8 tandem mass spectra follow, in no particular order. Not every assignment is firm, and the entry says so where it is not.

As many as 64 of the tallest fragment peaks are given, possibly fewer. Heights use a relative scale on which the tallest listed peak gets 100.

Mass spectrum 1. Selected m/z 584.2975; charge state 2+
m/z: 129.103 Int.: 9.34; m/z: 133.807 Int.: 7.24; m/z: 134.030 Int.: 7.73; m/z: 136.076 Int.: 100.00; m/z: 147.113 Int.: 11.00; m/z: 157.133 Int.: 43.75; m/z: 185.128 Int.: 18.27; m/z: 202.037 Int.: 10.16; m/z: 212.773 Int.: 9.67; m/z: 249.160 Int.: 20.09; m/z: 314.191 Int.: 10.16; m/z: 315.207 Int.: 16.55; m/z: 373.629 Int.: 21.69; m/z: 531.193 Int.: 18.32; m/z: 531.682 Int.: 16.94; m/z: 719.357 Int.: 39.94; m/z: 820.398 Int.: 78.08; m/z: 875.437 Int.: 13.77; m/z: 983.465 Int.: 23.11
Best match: no peptide assigned

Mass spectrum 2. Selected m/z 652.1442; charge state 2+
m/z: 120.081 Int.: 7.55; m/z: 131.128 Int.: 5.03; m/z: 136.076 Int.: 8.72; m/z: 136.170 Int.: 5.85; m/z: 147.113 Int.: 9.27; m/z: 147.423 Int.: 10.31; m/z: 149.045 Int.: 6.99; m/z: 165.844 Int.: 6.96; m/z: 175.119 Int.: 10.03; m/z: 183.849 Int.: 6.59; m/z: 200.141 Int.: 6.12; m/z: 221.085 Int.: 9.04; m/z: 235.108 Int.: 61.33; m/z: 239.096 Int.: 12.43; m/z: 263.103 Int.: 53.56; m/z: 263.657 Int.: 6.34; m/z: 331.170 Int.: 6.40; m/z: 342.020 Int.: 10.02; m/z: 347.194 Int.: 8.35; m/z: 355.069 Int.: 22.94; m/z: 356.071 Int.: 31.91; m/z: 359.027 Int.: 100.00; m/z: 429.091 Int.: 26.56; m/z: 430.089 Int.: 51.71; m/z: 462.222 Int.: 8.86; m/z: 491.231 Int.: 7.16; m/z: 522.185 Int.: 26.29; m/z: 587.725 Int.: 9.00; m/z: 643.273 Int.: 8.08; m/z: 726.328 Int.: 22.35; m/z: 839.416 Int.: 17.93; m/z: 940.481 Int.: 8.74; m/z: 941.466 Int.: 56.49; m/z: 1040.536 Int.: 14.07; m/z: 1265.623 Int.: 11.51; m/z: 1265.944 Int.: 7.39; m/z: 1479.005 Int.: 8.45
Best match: not identified

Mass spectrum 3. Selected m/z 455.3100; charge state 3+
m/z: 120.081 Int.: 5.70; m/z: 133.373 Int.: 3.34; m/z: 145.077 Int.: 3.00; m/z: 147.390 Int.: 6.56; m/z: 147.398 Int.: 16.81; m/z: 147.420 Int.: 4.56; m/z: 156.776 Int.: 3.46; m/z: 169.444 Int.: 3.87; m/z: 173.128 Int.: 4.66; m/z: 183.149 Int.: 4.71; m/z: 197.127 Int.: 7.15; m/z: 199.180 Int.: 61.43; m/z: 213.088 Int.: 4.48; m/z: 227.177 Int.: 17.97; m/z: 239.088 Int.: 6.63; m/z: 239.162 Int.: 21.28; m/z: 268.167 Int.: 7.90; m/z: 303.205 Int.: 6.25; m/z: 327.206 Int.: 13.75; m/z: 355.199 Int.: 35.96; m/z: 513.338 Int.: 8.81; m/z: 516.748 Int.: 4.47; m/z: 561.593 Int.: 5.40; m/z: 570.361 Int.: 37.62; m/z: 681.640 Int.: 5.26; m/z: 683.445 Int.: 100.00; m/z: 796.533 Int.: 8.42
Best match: no confident match

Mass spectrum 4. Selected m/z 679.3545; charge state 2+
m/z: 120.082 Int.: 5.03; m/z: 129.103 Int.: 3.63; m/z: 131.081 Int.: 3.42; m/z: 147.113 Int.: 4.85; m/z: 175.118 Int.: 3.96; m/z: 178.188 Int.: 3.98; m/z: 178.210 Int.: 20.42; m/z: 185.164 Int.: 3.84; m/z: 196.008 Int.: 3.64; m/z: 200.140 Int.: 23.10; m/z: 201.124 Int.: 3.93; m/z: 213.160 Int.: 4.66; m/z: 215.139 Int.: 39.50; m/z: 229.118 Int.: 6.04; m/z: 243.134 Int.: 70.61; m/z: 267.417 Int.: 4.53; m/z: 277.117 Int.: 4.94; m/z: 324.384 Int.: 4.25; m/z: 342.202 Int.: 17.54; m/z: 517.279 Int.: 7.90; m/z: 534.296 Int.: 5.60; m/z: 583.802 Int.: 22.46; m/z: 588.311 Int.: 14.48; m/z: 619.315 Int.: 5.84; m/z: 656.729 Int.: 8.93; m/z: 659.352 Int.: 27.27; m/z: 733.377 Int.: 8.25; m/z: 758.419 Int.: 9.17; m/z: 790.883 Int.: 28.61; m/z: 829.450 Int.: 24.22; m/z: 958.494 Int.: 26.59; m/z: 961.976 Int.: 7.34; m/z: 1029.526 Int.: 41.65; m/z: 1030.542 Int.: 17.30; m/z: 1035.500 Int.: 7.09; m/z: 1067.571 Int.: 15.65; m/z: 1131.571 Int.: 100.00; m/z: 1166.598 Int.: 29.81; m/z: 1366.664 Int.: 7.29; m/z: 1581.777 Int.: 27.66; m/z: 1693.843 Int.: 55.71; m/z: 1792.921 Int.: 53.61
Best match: no reliable match

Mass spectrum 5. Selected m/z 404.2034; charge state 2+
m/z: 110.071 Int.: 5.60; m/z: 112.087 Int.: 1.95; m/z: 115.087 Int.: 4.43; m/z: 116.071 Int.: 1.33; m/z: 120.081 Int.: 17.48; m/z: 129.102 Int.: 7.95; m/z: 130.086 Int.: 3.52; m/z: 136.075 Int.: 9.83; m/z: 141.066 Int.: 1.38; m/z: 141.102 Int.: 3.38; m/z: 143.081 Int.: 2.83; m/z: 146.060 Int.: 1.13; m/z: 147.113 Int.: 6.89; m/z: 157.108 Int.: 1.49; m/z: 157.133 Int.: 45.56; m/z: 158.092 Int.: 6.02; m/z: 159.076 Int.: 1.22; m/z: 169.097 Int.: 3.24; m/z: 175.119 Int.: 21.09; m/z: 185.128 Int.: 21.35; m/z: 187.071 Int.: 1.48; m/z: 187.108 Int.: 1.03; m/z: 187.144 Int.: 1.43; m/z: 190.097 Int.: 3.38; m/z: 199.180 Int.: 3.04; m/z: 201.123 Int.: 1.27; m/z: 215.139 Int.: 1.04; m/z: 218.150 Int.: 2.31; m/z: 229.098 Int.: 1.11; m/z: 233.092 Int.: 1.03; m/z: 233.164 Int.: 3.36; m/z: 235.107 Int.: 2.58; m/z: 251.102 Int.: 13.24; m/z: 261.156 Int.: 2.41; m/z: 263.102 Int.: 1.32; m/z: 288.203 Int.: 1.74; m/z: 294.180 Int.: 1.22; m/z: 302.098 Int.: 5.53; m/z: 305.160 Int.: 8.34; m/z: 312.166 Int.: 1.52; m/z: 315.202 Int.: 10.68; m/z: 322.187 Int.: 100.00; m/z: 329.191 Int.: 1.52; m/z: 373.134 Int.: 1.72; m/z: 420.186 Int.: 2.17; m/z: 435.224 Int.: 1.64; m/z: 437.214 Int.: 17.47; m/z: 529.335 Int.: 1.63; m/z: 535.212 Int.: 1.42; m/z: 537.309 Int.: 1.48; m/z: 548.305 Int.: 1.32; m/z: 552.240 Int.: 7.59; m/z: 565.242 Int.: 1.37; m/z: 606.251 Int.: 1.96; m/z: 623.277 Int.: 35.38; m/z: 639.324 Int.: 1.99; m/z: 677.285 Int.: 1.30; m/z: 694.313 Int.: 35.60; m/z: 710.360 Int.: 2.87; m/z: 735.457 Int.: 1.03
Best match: LAADDFR (0.95)
Backbone bonds with an ion: 6 of 6
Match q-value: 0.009
Order not shown by the fragments: none
Assigned peaks: 322.187 is y2, 157.133 is a2, 694.313 is y6, 623.277 is y5, 185.128 is b2, 175.119 is y1, 120.081 is imm. F, 437.214 is y3, 305.160 is y2-NH3, 552.240 is y4, 158.092 is y1-NH3, 302.098 is int(ADD), 115.087 is int(AA-CO), 143.081 is int(AA), 235.107 is int(DF-CO), 420.186 is y3-NH3, 606.251 is y5-NH3, 112.087 is imm. R-NH3, 373.134 is int(AADD), 157.108 is y1-H2O, 187.071 is int(AD), 535.212 is y4-NH3, 263.102 is int(DF), 677.285 is y6-NH3, 159.076 is int(AD-CO)

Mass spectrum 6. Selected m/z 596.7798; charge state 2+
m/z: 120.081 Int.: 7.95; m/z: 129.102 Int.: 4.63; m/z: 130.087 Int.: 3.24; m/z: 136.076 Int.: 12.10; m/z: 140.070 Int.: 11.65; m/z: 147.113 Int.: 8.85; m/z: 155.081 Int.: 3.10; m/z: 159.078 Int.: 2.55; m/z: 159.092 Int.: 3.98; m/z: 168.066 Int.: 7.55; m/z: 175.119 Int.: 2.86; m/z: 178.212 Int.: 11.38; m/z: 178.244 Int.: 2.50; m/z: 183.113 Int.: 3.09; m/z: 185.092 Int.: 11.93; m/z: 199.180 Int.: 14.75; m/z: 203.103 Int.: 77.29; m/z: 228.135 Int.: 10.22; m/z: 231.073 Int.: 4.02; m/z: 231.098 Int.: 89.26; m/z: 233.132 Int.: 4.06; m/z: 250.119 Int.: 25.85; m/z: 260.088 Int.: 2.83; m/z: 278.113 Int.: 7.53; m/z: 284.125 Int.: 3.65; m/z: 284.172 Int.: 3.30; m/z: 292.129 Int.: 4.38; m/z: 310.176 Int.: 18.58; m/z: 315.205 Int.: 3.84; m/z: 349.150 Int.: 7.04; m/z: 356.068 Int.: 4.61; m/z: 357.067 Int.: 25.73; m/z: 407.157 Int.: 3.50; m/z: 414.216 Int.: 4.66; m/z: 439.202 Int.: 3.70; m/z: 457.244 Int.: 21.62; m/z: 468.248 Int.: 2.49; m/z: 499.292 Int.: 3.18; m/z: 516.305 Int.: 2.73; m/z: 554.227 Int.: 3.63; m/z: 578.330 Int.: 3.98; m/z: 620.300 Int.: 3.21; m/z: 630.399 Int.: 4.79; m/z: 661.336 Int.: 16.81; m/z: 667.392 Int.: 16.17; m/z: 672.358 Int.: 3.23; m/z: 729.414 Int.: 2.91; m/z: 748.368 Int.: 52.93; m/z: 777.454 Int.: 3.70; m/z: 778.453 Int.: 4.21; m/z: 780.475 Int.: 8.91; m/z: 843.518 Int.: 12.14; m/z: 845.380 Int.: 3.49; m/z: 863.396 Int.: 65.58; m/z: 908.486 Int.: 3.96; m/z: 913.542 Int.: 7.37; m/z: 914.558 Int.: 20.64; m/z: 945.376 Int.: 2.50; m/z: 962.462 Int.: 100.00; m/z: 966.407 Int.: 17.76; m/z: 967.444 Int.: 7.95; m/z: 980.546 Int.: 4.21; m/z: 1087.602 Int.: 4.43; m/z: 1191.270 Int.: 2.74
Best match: no peptide assigned

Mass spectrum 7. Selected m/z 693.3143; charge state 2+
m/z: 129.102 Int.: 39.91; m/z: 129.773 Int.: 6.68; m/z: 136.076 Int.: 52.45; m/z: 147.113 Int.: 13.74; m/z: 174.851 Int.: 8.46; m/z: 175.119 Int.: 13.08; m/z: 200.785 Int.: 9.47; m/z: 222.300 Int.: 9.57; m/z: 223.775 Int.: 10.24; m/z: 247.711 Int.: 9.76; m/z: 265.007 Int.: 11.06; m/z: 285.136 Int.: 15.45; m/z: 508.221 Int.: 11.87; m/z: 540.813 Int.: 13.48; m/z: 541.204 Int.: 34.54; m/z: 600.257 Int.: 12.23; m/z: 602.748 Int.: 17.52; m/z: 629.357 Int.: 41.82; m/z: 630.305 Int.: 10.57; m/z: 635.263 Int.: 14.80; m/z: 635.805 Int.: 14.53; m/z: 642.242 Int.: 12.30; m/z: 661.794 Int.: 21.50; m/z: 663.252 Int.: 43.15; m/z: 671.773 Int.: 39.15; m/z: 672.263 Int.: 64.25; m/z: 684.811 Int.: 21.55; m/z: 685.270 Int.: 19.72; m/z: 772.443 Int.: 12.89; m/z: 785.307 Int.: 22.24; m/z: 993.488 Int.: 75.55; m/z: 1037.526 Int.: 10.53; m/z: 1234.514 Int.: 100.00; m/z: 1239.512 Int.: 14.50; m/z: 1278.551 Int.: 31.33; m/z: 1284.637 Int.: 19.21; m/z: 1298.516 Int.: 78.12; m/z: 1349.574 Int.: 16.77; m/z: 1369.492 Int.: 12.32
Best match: unknown

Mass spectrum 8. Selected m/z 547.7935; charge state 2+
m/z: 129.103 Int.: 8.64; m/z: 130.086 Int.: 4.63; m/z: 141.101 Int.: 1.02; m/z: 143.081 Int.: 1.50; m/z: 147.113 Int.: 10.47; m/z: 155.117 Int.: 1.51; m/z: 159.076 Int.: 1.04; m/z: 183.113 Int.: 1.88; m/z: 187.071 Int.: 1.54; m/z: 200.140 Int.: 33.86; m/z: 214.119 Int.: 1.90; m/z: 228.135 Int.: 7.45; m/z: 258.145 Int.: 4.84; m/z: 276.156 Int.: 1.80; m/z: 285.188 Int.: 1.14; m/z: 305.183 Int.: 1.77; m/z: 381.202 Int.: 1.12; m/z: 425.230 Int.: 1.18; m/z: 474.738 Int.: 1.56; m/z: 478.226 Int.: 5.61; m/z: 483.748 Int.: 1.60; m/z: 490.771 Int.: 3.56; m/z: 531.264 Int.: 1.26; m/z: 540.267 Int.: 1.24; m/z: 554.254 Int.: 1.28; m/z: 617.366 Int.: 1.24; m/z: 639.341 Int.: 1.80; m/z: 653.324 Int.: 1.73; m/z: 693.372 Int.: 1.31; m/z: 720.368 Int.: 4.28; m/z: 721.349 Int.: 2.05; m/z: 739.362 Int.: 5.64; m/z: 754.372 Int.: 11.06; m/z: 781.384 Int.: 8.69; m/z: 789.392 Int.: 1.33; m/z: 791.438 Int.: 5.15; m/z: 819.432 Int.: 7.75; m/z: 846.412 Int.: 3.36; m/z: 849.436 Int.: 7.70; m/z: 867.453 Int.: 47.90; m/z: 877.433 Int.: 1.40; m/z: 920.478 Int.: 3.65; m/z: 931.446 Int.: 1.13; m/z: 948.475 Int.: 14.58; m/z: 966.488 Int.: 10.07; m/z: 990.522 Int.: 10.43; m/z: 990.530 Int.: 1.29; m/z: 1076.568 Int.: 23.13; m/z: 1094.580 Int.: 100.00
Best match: unidentified

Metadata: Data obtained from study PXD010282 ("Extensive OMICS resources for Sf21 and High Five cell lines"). Species listed for the study: Spodoptera frugiperda and Trichoplusia ni. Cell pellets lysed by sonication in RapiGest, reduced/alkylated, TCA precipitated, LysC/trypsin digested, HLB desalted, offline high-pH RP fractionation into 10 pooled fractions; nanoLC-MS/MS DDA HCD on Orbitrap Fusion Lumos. Protease used: trypsin. Fragment m/z values are singly charged equivalents where a charge could be assigned, and as recorded otherwise.